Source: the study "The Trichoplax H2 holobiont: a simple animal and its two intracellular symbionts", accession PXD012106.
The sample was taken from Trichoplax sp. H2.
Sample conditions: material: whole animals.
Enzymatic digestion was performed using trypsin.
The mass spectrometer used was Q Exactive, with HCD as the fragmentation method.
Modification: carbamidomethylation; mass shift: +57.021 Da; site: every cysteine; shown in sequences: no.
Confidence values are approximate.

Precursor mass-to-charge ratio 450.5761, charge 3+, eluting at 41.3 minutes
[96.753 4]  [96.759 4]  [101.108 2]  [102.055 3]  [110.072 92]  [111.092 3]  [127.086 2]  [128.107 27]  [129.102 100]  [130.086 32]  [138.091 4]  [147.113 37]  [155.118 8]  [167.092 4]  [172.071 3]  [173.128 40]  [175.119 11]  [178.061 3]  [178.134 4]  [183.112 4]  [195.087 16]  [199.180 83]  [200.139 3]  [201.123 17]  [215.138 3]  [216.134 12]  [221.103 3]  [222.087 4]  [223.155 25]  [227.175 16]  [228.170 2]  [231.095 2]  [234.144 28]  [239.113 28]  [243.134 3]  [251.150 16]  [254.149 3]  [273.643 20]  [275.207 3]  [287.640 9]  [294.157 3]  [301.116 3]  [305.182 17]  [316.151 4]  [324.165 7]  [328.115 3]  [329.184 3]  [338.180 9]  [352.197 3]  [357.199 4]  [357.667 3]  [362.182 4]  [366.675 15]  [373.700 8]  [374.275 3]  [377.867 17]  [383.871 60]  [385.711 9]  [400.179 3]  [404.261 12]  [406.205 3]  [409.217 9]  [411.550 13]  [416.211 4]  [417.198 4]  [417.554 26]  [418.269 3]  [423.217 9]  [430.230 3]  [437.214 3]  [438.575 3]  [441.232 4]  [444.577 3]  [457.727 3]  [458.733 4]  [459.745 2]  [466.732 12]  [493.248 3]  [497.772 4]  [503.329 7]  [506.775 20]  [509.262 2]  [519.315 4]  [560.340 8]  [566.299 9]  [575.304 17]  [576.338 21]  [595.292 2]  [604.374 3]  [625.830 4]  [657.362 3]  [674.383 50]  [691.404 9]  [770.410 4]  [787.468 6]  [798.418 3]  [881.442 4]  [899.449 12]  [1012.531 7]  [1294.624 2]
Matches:
1) VTHIEGHGTIASK, confident
Elemental formula: C58H96N18O19
Error: -2.5 ppm
Intensity explained: 55%
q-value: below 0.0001
Observed mass: 1348.706 Da
Order taken from the database: none
Assigned peaks:
101.108  imm. K
102.055  imm. E
110.072  imm. H
129.102  y1-H2O
130.086  y1-NH3
147.113  y1
173.128  a2
183.112  b2-H2O
201.123  b2
216.134  y2-H2O
234.144  y2
251.150  y5-H2O²⁺
305.182  y3
338.180  b3
352.197  int THI
357.199  y7²⁺
383.871  y11³⁺
385.711  y8²⁺
409.217  int HGTI
416.211  b8²⁺
417.554  y12³⁺
418.269  y4
437.214  int HIEG
441.232  y9-H2O²⁺
444.577  prec-H2O³⁺
457.727  b9-H2O²⁺
466.732  b9²⁺
497.772  y10-H2O²⁺
506.775  y10²⁺
519.315  y5
566.299  y11-H2O²⁺
575.304  y11²⁺
576.338  y6
625.830  y12²⁺
770.410  y8
881.442  y9-H2O
899.449  y9
1012.531  y10
Likely interfering peptide: LINGEVKK/2 at m/z 450.78, with b2 227.175, y2 275.207, y3 374.275, y5 560.340, y6 674.383, y7 787.468